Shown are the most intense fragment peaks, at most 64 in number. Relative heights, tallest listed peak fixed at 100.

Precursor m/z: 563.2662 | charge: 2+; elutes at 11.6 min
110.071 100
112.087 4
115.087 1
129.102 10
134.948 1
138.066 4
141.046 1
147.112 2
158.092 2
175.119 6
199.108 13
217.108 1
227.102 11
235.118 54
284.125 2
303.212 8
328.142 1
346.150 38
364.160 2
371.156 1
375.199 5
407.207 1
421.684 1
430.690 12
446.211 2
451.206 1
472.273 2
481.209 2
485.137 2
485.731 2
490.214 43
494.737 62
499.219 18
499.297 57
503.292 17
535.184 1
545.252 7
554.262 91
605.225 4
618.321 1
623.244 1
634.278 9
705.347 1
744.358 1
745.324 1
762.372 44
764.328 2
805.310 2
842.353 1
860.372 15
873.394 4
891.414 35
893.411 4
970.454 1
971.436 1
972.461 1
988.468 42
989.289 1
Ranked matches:
- HPEGSDAERK (prob. 99%)
Formula: C45H72N16O18
Theoretical neutral mass: 1124.5210 Da
Bond coverage: 8 of 9
Measured neutral mass: 1124.518 Da
Residues whose order the peaks leave open: A7-E8
Fragment assignments:
110.071 → immonium H
112.087 → immonium R-NH3
129.102 → y1-H2O+
147.112 → y1+
199.108 → internal PE-CO
217.108 → b2-H2O+
227.102 → internal PE
235.118 → b2+
284.125 → internal PEG
303.212 → y2+
346.150 → b3-H2O+
364.160 → b3+
371.156 → internal PEGS
446.211 → y8++
481.209 → b9-H2O++
485.731 → y9-H2O++
490.214 → b9++
494.737 → y9++
503.292 → y4+
554.262 → p-H2O++
605.225 → b6-H2O+
618.321 → y5+
623.244 → b6+
705.347 → y6+
744.358 → y7-H2O+
762.372 → y7+
805.310 → b8-H2O+
891.414 → y8+
970.454 → y9-H2O+
971.436 → y9-NH3+
988.468 → y9+

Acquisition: The origin of the sample is Homo sapiens. Sample conditions: material: cell line; strain: PEO4. Peptides were generated by digestion with trypsin. Fragmented using HCD.